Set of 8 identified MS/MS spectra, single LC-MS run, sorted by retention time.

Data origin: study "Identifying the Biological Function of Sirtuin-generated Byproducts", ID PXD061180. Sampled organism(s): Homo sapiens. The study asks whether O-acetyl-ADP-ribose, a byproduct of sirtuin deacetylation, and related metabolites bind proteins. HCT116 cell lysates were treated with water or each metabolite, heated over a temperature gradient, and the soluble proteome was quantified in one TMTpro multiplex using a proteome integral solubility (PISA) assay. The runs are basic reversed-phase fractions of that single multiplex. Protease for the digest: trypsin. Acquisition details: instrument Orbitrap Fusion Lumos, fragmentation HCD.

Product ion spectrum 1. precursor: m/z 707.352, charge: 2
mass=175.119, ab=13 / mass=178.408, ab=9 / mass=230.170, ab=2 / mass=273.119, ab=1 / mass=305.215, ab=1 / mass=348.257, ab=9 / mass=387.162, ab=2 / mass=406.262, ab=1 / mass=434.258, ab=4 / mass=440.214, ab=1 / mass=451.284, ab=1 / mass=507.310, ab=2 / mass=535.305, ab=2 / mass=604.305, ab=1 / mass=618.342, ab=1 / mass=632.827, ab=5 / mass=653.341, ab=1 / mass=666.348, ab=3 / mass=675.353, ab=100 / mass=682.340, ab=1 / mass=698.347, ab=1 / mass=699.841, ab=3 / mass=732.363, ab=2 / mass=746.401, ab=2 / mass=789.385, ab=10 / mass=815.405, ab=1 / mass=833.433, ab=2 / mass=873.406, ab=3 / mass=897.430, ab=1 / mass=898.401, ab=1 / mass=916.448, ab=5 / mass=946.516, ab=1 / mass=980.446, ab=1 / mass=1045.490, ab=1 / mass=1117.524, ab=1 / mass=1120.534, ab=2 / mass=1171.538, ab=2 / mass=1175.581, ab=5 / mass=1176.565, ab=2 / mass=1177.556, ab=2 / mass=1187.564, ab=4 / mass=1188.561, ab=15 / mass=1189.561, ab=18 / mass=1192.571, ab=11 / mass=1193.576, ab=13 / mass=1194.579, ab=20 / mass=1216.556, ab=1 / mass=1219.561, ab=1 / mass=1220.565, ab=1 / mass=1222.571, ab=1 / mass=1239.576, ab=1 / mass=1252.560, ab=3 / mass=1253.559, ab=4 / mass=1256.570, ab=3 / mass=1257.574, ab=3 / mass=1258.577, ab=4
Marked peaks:
175.12	y1
604.31	y5
732.36	y6
980.45	y8
434.26	b1
535.31	b2
682.34	b3
897.43	b5
1239.58	b8
273.12	y2-NH3
387.16	y3-NH3
815.41	y7-CH4SO
916.45	y8-CH4SO
618.34	b3-CH4SO
746.40	b4-CH4SO
833.43	b5-CH4SO
946.52	b6-CH4SO
1175.58	b8-CH4SO
406.26	a1
507.31	a2
675.35	p-CH4SO^2+
698.35	p-H2O^2+
305.22	whole tag
First choice: (tmtpro)-ETM(ox)QSLNDR (90%)

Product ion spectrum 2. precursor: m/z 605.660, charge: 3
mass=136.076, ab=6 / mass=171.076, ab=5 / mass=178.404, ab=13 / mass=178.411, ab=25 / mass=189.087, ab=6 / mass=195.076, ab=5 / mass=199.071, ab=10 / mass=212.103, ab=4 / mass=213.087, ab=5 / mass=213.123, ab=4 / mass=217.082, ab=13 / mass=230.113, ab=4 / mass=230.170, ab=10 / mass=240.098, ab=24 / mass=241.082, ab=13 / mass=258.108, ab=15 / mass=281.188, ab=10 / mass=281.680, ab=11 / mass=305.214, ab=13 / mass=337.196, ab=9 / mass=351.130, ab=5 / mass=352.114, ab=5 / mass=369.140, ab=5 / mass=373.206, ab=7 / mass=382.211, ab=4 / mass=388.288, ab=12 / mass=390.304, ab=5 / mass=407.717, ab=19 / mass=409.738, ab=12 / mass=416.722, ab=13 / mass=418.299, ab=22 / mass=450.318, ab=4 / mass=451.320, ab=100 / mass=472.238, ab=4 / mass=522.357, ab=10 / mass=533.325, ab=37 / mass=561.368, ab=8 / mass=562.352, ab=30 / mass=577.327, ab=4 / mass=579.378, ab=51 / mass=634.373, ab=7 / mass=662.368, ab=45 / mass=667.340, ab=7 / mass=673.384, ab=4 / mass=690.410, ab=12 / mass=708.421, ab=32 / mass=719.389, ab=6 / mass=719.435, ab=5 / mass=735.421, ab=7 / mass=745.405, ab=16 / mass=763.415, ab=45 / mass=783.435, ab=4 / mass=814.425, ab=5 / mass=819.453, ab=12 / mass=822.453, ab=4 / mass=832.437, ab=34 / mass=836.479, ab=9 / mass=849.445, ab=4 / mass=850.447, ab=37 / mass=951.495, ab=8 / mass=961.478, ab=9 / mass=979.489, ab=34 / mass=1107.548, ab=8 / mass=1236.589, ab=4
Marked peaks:
451.32	y1
579.38	y2
708.42	y3
836.48	y4
418.30	b1
533.33	b2
662.37	b3
763.42	b4
850.45	b5
979.49	b6
1107.55	b7
1236.59	b8
561.37	y2-H2O
562.35	y2-NH3
281.68	y2-NH3^2+
690.41	y3-H2O
819.45	y4-NH3
409.74	y4-H2O^2+
745.41	b4-H2O
832.44	b5-H2O
961.48	b6-H2O
390.30	a1
634.37	a3
735.42	a4
822.45	a5
951.50	a6
171.08	internal TS-H2O
189.09	internal TS
199.07	internal SE-H2O
217.08	internal SE
230.11	internal EQ-CO
240.10	internal EQ-H2O
258.11	internal EQ
305.21	whole tag
First choice: (tmtpro)-IDETSEQEQK(tmtpro) (99%)

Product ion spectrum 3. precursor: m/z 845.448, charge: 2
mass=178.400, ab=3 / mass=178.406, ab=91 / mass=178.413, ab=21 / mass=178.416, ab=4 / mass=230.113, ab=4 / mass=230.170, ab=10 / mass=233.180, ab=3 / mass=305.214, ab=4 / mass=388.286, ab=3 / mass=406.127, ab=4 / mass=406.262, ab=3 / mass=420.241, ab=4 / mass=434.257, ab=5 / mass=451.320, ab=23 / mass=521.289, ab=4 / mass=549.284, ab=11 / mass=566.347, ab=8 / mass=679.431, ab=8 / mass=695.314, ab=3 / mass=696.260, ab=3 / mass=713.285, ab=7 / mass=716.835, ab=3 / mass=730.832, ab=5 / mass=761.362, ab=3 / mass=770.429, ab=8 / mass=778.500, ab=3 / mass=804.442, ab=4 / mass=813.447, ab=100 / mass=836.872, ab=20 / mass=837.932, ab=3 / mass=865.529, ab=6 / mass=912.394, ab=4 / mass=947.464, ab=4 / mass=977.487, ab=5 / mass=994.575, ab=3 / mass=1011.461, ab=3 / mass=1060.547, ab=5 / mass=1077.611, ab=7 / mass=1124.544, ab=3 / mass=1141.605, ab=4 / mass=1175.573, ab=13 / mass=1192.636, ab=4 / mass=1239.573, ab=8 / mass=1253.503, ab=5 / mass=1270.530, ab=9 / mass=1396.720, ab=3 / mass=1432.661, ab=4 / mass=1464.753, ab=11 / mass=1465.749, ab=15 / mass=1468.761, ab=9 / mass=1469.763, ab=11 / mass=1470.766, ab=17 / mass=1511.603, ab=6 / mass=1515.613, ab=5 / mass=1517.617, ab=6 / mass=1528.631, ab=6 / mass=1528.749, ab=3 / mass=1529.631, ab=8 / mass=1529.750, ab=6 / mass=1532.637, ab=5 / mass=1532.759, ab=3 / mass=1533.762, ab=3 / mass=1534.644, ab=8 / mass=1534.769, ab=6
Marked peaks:
451.32	y1
566.35	y2
679.43	y3
778.50	y4
865.53	y5
994.58	y6
1141.61	y7
434.26	b1
549.28	b2
912.39	b5
1011.46	b6
1124.54	b7
1239.57	b8
1077.61	y7-CH4SO
1192.64	y8-CH4SO
761.36	b4-CH4SO
947.46	b6-CH4SO
1060.55	b7-CH4SO
1175.57	b8-CH4SO
406.26	a1
521.29	a2
813.45	p-CH4SO^2+
305.21	whole tag
First choice: (tmtpro)-EDM(ox)ESVLDK(tmtpro) (99%)

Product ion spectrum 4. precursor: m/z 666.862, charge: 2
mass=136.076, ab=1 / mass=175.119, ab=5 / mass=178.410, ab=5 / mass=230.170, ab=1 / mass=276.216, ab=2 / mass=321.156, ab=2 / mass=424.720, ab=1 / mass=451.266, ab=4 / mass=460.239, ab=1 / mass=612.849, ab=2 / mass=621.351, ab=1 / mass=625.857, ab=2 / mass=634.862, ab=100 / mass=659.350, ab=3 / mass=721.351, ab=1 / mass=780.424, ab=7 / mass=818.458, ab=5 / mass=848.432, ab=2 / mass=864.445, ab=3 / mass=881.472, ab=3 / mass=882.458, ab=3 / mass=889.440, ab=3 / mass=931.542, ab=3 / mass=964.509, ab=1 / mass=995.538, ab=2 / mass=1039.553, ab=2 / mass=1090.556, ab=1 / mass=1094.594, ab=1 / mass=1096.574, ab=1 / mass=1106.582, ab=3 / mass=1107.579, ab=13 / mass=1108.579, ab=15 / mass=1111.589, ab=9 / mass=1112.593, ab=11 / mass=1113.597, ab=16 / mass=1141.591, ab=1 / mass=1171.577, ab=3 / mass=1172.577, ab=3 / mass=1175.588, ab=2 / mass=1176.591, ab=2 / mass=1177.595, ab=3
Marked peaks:
175.12	y1
451.27	y3
780.42	y6
881.47	y7
882.46	b5
995.54	b6
321.16	y2-NH3
818.46	b5-CH4SO
864.45	b5-H2O
931.54	b6-CH4SO
634.86	p-CH4SO^2+
136.08	immonium Y
First choice: (tmtpro)-M(ox)TLSEIYR (90%)

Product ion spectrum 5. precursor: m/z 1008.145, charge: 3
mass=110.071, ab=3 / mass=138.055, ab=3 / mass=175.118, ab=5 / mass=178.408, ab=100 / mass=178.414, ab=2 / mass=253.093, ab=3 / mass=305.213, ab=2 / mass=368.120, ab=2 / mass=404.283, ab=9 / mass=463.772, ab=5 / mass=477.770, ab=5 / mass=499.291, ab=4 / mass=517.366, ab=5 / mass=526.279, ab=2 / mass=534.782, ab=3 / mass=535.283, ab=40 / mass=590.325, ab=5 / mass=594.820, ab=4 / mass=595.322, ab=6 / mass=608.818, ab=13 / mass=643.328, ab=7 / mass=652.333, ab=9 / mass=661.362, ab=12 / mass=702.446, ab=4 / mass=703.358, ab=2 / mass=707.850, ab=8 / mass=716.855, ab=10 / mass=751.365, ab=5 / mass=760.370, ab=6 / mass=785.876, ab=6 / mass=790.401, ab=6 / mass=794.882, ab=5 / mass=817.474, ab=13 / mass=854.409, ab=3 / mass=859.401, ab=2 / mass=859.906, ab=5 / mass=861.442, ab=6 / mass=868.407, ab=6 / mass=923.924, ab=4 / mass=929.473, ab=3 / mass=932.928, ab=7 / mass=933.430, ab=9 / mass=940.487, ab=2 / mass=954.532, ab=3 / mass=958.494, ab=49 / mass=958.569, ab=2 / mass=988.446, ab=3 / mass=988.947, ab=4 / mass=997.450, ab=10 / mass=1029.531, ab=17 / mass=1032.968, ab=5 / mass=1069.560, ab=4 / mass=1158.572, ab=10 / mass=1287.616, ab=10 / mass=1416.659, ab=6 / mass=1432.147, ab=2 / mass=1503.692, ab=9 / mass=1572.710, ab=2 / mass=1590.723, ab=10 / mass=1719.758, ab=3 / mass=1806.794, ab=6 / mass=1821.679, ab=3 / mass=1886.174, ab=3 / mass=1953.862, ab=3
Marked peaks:
175.12	y1
590.33	y6
661.36	y7
790.40	y8
861.44	y9
958.49	y10
1029.53	y11
1158.57	y12
1287.62	y13
1416.66	y14
1503.69	y15
1590.72	y16
1719.76	y17
1806.79	y18
1953.86	y19
404.28	b1
517.37	b2
702.45	b4
817.47	b5
954.53	b6
477.77	b6^2+
1069.56	b7
535.28	b7^2+
608.82	b8^2+
652.33	b9^2+
716.86	b10^2+
760.37	b11^2+
868.41	b13^2+
932.93	b14^2+
997.45	b15^2+
1032.97	b16^2+
940.49	y10-H2O
1572.71	y16-H2O
526.28	b7-H2O^2+
643.33	b9-H2O^2+
707.85	b10-H2O^2+
751.37	b11-H2O^2+
794.88	b12-H2O^2+
859.40	b13-H2O^2+
923.92	b14-H2O^2+
988.45	b15-H2O^2+
253.09	internal DH
368.12	internal DHD
110.07	immonium H
305.21	whole tag
933.43	b14^2+ iso1
988.95	b15-H2O^2+ iso1
First choice: (tmtpro)-VIGQDHDFSESSEEEAPAEASSGALR (99%)

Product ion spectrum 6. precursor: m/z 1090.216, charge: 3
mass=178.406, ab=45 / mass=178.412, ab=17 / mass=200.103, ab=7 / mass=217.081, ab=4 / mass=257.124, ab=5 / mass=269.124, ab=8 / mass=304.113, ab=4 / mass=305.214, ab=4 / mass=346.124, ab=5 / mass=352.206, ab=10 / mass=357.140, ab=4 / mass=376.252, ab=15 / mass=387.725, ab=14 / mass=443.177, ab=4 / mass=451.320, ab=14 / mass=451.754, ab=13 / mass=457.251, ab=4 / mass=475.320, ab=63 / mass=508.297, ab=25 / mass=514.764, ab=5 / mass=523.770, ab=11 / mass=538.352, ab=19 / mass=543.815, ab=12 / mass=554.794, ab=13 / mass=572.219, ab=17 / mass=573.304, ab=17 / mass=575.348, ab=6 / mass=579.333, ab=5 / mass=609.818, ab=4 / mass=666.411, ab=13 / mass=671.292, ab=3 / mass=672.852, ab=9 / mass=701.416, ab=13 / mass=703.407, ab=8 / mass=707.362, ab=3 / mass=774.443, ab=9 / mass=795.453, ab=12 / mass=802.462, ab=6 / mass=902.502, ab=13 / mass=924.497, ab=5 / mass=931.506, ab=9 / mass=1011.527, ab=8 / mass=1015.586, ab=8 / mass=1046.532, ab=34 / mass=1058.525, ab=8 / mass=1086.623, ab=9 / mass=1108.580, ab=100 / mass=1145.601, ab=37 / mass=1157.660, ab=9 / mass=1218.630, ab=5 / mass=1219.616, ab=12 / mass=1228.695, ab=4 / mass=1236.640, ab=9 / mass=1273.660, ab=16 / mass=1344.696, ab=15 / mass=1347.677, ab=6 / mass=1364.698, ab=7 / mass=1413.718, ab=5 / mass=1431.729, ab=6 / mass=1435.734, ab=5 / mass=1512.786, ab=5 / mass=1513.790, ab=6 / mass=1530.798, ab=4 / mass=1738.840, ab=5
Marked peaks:
451.32	y1
538.35	y2
666.41	y3
795.45	y4
924.50	y5
1011.53	y6
1108.58	y7
554.79	y7^2+
1236.64	y8
1364.70	y9
1435.73	y10
1738.84	y13
376.25	b1
475.32	b2
701.42	b4
802.46	b5
931.51	b6
1046.53	b7
1145.60	b8
1273.66	b9
1344.70	b10
1431.73	b11
1530.80	b12
1218.63	y8-H2O
1219.62	y8-NH3
609.82	y8-H2O^2+
1347.68	y9-NH3
1413.72	b11-H2O
1512.79	b12-H2O
200.10	internal QA
217.08	internal DT
257.12	internal QQ
304.11	internal SDT
346.12	internal TED
443.18	internal PSEE
572.22	internal PETED
671.29	internal PETEDV
305.21	whole tag
1513.79	b12-H2O iso1
First choice: (tmtpro)-AVPETEDVQASVSDTAQQPSEEQSK(tmtpro) (99%)

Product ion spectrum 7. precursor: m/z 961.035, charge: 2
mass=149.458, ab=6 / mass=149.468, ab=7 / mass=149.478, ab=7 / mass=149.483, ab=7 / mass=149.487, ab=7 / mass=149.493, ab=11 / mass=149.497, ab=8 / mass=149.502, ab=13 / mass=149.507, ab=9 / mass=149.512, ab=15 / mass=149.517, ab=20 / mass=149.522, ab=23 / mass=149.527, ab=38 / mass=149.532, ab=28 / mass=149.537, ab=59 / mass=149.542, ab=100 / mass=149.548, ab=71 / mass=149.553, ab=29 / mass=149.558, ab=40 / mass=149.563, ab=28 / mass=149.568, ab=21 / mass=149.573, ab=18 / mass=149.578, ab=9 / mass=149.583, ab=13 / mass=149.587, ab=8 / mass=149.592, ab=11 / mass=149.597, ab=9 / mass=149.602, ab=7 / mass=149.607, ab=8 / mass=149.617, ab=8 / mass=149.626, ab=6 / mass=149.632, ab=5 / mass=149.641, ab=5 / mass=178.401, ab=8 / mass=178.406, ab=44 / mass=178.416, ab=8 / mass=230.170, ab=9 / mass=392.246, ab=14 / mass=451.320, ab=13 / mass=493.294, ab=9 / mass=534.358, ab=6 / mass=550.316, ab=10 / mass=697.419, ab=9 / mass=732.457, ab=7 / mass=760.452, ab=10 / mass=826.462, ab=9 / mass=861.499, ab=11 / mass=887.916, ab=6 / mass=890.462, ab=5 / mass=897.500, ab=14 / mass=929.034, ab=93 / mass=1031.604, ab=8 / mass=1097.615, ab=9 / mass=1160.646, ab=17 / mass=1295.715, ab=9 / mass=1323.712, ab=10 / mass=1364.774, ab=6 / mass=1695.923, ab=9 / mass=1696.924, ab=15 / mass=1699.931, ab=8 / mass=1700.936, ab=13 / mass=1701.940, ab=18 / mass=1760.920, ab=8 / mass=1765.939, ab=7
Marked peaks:
451.32	y1
890.46	y4
392.25	b1
493.29	b2
550.32	b3
760.45	b5
861.50	b6
1031.60	b8
1160.65	b9
1323.71	b10
534.36	y2-CH4SO
697.42	y3-CH4SO
826.46	y4-CH4SO
897.50	y5-CH4SO
1097.62	y7-CH4SO
1364.77	y10-CH4SO
732.46	a5
1295.72	a10
929.03	p-CH4SO^2+
First choice: (tmtpro)-STGPITVAEYM(ox)K(tmtpro) (90%)

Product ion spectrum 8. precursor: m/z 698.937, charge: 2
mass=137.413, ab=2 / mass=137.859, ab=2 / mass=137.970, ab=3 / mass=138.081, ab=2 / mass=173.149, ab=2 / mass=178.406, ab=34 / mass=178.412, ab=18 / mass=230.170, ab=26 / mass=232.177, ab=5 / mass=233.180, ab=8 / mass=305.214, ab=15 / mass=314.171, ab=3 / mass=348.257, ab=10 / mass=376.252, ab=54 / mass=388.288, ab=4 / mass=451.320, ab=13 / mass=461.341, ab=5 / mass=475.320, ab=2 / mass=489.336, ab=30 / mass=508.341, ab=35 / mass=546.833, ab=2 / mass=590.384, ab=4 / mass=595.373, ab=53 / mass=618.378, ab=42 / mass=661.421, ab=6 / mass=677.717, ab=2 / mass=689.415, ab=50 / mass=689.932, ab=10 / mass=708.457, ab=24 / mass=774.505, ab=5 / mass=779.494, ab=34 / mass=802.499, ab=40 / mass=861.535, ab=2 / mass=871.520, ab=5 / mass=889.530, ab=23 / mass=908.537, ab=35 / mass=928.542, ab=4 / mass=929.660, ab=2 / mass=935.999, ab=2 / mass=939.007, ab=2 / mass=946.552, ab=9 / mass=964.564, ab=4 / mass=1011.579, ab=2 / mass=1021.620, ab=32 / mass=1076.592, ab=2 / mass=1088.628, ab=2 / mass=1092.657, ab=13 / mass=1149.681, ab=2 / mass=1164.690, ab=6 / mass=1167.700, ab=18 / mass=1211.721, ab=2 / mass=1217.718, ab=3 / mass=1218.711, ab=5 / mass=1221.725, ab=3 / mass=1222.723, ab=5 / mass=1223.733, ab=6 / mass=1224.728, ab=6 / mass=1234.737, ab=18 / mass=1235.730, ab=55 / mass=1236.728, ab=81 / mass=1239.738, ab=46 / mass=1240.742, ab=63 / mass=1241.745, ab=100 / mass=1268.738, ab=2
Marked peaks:
451.32	y1
508.34	y2
595.37	y3
708.46	y4
779.49	y5
908.54	y6
1021.62	y7
376.25	b1
489.34	b2
618.38	b3
689.42	b4
802.50	b5
889.53	b6
946.55	b7
871.52	b6-H2O
928.54	b7-H2O
348.26	a1
461.34	a2
590.38	a3
661.42	a4
774.51	a5
861.54	a6
689.93	p-H2O^2+
314.17	internal IEA
305.21	whole tag
First choice: (tmtpro)-AIEALSGK(tmtpro) (99%)